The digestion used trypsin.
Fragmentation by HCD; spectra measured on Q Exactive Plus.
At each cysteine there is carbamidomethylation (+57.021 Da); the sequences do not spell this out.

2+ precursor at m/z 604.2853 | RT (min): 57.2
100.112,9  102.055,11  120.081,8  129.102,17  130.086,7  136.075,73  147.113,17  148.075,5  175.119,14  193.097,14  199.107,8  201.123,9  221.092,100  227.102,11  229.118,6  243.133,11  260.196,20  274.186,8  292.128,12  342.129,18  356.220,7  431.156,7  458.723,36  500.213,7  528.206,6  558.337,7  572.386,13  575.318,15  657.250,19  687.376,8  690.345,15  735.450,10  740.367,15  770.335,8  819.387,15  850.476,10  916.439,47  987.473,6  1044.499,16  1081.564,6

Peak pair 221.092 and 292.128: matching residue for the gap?
The spacing of 71.036 matches alanine (A), whose residue mass is 71.037.

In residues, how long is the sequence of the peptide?
10 residues long.

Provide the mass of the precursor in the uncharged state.
1206.556 Da [(m/z − 1.00728) × 2].

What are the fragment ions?
147.113 is y1+ +K, 260.196 is y2+ +L, 575.318 is y4+ +WE, 690.345 is y5+ +D, 819.387 is y6+ +E, 916.439 is y7+ +P, 458.723 is y7++, 987.473 is y8+ +A, 1044.499 is y9+ +G, 221.092 is b2+ +YG, 292.128 is b3+ +A, 129.102 is y1-H2O+, 130.086 is y1-NH3+, 500.213 is b5-H2O+, 193.097 is a2+, 199.107 is internal-PE-CO, 227.102 is internal-PE, 243.133 is internal-EL, 342.129 is internal-PED, 431.156 is internal-EDW, 528.206 is internal-PEDW, 657.250 is internal-PEDWE, 770.335 is internal-PEDWEL, 102.055 is imm(E), 136.075 is imm(Y)

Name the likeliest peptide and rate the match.
YGAPEDWELK (0.99)

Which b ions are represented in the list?
b2 and b3.

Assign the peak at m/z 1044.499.
That's y9+ at m/z 1044.499, in other words the last 9 residues (GAPEDWELK), charge 1+.

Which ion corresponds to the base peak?
At m/z 221.092: b2+, corresponding to the first 2 residues (YG), charge 1+.

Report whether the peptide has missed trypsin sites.
None present.